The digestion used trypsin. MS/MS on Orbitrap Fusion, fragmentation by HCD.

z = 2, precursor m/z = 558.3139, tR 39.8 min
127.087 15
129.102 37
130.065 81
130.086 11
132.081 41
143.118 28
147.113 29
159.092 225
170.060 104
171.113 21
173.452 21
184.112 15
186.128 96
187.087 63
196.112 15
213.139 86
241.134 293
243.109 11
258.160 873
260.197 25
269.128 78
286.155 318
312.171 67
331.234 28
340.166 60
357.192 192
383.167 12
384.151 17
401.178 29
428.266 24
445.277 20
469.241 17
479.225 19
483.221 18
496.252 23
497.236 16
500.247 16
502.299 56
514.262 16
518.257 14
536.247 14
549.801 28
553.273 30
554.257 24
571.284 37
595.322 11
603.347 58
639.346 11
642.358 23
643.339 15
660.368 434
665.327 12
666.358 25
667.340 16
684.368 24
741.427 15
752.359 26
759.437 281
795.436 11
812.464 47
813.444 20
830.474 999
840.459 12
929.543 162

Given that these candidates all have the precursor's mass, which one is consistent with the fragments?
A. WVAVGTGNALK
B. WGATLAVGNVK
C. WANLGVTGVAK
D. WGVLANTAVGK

A, namely WVAVGTGNALK.

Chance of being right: 99%
Identified fragments: [(830.474, "y9"), (258.160, "a2"), (660.368, "y7"), (286.155, "b2"), (759.437, "y8"), (159.092, "immonium W"), (357.192, "b3"), (929.543, "y10"), (603.347, "y6"), (502.299, "y5"), (812.464, "y9-H2O"), (129.102, "y1-H2O"), (147.113, "y1"), (331.234, "y3"), (549.801, "p-NH3 2+"), (143.118, "VA-CO internal"), (260.197, "y2"), (642.358, "y7-H2O"), (171.113, "VA internal"), (813.444, "y9-NH3"), (445.277, "y4"), (643.339, "y7-NH3"), (741.427, "y8-H2O"), (130.086, "y1-NH3"), (243.109, "GNA internal")]